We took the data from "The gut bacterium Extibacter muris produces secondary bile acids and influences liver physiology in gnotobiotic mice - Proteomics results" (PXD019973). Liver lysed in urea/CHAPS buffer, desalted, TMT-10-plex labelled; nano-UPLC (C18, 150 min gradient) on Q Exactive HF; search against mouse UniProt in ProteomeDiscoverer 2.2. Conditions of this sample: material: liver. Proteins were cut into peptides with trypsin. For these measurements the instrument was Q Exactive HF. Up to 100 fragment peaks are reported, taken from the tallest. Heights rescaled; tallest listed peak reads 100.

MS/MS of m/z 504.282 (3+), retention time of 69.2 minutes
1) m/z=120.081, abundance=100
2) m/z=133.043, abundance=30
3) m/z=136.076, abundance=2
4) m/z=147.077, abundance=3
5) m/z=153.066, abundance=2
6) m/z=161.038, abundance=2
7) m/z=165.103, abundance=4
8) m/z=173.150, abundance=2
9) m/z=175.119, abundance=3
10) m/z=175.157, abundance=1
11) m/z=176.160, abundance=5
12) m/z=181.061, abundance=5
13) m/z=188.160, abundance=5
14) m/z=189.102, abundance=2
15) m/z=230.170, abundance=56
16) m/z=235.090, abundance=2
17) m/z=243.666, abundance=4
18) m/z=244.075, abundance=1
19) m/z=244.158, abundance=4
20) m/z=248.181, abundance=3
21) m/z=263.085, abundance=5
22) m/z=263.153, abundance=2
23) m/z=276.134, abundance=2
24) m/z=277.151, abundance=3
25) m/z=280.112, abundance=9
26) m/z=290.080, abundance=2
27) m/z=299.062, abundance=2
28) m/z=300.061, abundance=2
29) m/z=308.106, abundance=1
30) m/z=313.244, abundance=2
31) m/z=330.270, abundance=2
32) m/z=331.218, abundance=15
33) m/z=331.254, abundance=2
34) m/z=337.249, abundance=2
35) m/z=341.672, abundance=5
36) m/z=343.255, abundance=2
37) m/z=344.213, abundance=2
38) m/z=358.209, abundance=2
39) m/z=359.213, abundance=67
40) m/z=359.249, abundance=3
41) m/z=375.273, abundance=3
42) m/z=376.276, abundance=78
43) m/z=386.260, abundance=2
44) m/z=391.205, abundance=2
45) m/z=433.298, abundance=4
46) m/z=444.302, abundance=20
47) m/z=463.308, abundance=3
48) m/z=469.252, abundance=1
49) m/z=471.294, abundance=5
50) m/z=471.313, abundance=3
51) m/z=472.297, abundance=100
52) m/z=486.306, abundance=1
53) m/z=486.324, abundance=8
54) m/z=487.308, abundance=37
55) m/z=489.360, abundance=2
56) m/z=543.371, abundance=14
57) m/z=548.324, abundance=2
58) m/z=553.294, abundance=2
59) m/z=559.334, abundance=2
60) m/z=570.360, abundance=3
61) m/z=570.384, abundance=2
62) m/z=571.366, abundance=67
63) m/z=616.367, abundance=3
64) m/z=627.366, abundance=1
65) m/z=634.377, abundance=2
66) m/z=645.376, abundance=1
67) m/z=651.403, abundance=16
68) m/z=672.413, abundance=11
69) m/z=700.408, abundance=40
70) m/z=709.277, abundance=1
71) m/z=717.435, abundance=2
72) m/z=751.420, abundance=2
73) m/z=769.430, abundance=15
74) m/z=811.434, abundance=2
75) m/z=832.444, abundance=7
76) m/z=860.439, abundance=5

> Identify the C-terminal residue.
K (lysine).

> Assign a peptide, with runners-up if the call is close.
{"[TMT6plex]-ELVEC[Carbamidomethyl]FQK[TMT6plex]": 0.99}

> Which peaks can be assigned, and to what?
{"120.081": "immonium F", "133.043": "immonium C(cam)", "230.170": "tag ion", "244.158": "y2-NH3^2", "276.134": "int(FQ)", "280.112": "int(C[Carbamidomethyl]F-CO)", "290.080": "int(EC[Carbamidomethyl])", "308.106": "int(C[Carbamidomethyl]F)", "331.218": "a1", "359.213": "b1", "359.249": "y1-NH3", "376.276": "y1", "444.302": "a2", "472.297": "b2", "486.324": "y2-H2O", "487.308": "y2-NH3", "543.371": "a3", "571.366": "b3", "634.377": "y3-NH3", "651.403": "y3", "672.413": "a4", "700.408": "b4", "811.434": "y4", "832.444": "a5", "860.439": "b5"}

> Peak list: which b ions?
b1, b2, b3, b4 and b5.